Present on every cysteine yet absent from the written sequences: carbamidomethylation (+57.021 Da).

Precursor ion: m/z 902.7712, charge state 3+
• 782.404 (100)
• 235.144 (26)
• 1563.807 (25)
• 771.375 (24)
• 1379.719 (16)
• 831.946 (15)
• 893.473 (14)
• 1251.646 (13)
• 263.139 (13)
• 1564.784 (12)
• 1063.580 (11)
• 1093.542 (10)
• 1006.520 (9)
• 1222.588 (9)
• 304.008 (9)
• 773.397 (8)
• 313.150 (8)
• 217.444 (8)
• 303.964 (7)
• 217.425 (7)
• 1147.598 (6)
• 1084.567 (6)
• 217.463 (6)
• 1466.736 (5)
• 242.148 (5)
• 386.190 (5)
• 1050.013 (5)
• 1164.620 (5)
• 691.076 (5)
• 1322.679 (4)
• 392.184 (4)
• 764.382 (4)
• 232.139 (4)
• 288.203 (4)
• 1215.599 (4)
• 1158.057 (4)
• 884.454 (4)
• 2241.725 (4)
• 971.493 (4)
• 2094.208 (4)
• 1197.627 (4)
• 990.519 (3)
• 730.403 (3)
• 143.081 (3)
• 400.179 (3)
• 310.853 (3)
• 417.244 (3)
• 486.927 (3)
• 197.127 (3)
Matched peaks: 235.144: a2 | 263.139: b2 | 386.190: y8++ | 392.184: b3 | 771.375: y8 | 831.946: y16++ | 884.454: y9 | 971.493: y10 | 1006.520: y19++ | 1050.013: y20++ | 1084.567: y11 | 1093.542: y21++ | 1158.057: y22++ | 1222.588: y23++
Sequence: YVEESSFSDLNTHLLSLPGGAEANR, probability 0.90
Mods: none | Molecular formula: C117H180N32O42 | Matched intensity: 29% | Backbone bonds with an ion: 10 of 24 | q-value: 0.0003 | Protein: Glucose-6-phosphate 1-dehydrogenase (g6pd, A0A8M2B959) | Position in protein: 131-155 | Order not shown by the fragments: Y1-V2, F7-D9, L10-L14, P18-R25
Probably co-isolated: AAVPSGASTGIYEALELR (2+, m/z 902.98): 143.081: b2 | 242.148: b3 | 288.203: y2 | 417.244: y3 | 893.473: y7 | 1063.580: y9 | 1164.620: y10 | 1379.719: y13 | 1563.807: y15

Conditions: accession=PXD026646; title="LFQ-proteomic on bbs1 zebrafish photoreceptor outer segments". Sample source (organism): Danio rerio. Conditions of this sample: material: photoreceptor outer segments (retina); genotype: wild type sibling; time: adult, 5 months; extract: sucrose gradient enriched outer segments. The peptides come from proteins digested with trypsin. Fragmentation by HCD; spectra measured on Q Exactive HF.